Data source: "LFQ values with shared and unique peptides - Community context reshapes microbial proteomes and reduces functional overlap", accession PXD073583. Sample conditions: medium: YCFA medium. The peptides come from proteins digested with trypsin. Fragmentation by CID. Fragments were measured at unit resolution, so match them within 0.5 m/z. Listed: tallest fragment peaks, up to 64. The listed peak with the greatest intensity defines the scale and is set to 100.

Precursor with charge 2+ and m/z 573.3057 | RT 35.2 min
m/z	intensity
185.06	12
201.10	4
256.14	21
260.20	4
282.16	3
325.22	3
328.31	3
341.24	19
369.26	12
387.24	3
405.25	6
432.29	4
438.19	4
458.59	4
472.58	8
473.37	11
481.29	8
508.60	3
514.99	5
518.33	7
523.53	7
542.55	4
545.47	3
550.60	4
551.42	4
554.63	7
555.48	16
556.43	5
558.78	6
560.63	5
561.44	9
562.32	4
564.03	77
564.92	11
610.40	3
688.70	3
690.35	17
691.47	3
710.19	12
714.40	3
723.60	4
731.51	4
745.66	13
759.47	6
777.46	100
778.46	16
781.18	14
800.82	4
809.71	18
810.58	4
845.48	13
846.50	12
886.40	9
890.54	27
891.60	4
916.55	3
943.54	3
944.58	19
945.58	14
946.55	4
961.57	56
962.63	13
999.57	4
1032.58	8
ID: IAAISEEGDLK, 99%
Mods: none
Elemental formula: C49H84N12O19
Monoisotopic mass: 1144.5976 Da
Precursor mass error: -0.6 ppm
Intensity explained: 61%
Bond coverage: 9 of 10
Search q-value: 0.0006
Protein match: TolA-binding protein (SAMN02745229_02673, A0A1M5ZU29)
Residues: 282-292
Taxon: Butyrivibrio fibrisolvens
Observed mass: 1144.597 Da
Stretches of unproven order: G8-D9
Peak identities:
185.06	12	b2
201.10	4	n/a
256.14	21	b3
260.20	4	y2
282.16	3	n/a
325.22	3	n/a
328.31	3	n/a
341.24	19	a4
369.26	12	b4
387.24	3	n/a
405.25	6	n/a
432.29	4	y4
438.19	4	b5-H2O
458.59	4	n/a
472.58	8	n/a
473.37	11	n/a
481.29	8	y9++
508.60	3	n/a
514.99	5	n/a
518.33	7	n/a
523.53	7	n/a
542.55	4	n/a
545.47	3	n/a
550.60	4	n/a
551.42	4	n/a
554.63	7	n/a
555.48	16	n/a
556.43	5	n/a
558.78	6	n/a
560.63	5	n/a
561.44	9	y5
562.32	4	y5 M+1
564.03	77	parent-H2O++
564.92	11	n/a
610.40	3	n/a
688.70	3	n/a
690.35	17	y6
691.47	3	y6 M+1
710.19	12	n/a
714.40	3	b7
723.60	4	n/a
731.51	4	n/a
745.66	13	n/a
759.47	6	y7-H2O
777.46	100	y7
778.46	16	y7 M+1
781.18	14	n/a
800.82	4	n/a
809.71	18	n/a
810.58	4	n/a
845.48	13	n/a
846.50	12	n/a
886.40	9	b9
890.54	27	y8
891.60	4	y8 M+1
916.55	3	n/a
943.54	3	y9-H2O
944.58	19	n/a
945.58	14	n/a
946.55	4	n/a
961.57	56	y9
962.63	13	y9 M+1
999.57	4	b10
1032.58	8	y10